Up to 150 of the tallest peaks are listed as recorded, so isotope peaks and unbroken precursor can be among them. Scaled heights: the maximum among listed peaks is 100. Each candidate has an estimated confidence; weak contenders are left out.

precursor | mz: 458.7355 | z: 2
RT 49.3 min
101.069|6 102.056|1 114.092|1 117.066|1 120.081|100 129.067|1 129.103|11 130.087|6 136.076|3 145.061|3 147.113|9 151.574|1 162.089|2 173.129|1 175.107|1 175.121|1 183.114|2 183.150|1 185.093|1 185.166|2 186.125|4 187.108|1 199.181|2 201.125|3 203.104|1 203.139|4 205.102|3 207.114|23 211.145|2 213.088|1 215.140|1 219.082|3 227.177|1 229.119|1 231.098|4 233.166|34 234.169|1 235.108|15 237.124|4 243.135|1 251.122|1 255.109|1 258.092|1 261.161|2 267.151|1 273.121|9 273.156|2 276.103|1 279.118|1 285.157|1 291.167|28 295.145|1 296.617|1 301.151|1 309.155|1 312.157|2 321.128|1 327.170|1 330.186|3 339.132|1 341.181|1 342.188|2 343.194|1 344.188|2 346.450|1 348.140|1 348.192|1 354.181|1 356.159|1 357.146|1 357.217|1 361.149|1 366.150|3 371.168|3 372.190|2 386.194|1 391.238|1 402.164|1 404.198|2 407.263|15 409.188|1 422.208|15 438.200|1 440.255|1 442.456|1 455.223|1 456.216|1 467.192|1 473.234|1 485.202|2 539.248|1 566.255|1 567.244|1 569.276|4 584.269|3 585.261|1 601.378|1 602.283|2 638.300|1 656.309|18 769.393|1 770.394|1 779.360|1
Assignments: 147.113 (y1 +K); 291.167 (y3 +SG); 422.208 (y4 +M); 569.276 (y5 +F); 656.309 (y6 +S); 769.393 (y7 +I); 261.161 (b2 +FI); 348.192 (b3 +S); 129.103 (y1-H2O); 130.087 (y1-NH3); 186.125 (y2-H2O); 187.108 (y2-NH3); 273.156 (y3-H2O); 404.198 (y4-H2O); 638.300 (y6-H2O); 330.186 (b3-H2O); 233.166 (a2); 117.066 (internal SG-CO); 145.061 (internal SG); 173.129 (internal IS-CO); 183.114 (internal IS-H2O); 201.125 (internal IS); 207.114 (internal SF-CO); 219.082 (internal MS); 235.108 (internal SF); 251.122 (internal FM-CO); 258.092 (internal MSG-H2O); 276.103 (internal MSG); 279.118 (internal FM); 348.140 (internal SFM-H2O); 366.150 (internal SFM); 120.081 (imm F); 234.169 (a2 M+1); 770.394 (y7 M+1)
Sequences that fit: {"FISFMSGK": 0.99}
Mods: none; Elemental formula: C43H65N9O11S; Calculated monoisotopic mass: 915.4524 Da; Mass error: +4.4 ppm; Matched intensity: 74%; Backbone bonds with an ion: 6 of 7; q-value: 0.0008; From protein: Multiple sugar transport system substrate-binding protein (HMPREF9195_01391, A0AA87NRL8); Residues: 338-345; Stretches of unproven order: S6-G7

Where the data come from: Conditions of this sample: organism: Treponema sp. T19; material: cell pellet. Digestion of the proteins employed trypsin. Source instrument: Q Exactive.